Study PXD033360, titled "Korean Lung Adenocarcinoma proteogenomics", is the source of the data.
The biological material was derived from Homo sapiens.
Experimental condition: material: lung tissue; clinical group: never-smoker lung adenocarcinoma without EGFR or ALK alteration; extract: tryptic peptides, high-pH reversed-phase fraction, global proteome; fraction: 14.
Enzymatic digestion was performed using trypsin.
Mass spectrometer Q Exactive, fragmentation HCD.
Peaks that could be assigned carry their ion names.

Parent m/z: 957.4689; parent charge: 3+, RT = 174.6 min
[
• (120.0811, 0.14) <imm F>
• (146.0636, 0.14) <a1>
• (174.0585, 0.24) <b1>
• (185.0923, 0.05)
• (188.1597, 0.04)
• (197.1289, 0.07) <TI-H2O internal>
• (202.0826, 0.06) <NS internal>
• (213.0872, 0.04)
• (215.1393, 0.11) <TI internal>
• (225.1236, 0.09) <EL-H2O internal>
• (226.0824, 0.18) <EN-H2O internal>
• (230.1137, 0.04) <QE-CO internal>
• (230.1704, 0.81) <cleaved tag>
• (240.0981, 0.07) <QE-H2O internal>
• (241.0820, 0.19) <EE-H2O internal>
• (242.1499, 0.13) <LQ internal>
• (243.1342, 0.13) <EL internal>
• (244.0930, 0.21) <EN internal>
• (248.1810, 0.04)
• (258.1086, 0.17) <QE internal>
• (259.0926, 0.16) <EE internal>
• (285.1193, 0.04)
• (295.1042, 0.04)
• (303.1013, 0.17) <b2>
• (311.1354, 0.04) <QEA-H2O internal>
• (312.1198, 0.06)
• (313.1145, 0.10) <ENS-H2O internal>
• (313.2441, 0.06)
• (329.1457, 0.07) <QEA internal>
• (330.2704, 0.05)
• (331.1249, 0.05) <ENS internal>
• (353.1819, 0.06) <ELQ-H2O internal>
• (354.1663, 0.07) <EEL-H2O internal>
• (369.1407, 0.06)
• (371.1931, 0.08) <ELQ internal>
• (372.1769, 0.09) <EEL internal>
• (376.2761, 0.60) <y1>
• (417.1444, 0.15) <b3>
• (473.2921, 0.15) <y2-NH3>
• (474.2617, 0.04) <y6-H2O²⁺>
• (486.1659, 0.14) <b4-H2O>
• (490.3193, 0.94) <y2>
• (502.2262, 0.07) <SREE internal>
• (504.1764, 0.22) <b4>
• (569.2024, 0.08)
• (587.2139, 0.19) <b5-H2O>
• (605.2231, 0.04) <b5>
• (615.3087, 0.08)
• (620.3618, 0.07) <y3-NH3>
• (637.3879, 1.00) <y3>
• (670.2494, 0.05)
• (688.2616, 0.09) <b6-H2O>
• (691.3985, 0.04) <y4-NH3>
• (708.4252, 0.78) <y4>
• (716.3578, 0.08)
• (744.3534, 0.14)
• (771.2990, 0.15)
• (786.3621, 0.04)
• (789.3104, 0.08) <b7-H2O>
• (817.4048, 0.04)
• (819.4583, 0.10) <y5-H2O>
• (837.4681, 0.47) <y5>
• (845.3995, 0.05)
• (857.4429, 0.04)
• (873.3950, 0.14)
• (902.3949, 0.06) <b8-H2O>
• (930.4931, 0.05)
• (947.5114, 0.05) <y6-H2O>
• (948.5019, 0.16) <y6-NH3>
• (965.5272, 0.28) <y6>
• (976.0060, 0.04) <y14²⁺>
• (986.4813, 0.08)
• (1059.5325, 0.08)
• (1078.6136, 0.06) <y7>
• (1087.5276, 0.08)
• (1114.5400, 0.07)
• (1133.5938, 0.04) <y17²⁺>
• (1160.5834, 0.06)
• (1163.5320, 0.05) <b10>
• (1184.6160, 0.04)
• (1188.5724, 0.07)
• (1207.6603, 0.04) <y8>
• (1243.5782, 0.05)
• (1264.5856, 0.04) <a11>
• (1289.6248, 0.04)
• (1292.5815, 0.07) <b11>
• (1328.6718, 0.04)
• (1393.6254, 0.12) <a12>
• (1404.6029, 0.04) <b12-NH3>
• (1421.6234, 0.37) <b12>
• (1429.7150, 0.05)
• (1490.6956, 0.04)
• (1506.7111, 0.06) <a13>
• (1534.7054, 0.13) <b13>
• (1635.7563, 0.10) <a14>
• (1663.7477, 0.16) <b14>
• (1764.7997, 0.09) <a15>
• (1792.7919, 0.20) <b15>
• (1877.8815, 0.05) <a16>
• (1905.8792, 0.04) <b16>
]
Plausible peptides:
* (ac)-MENSTTTISREELEELQEAFNK(tmt) | high, 99%
Molecular formula: C118[13C]4H197N30[15N]O46S | Explained intensity: 84% | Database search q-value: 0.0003 | Protein match: Plastin-1 (PLS1, Q14651) | Observed mass: 2869.385 Da | Residues whose order the peaks leave open: T6-I8, S9-R10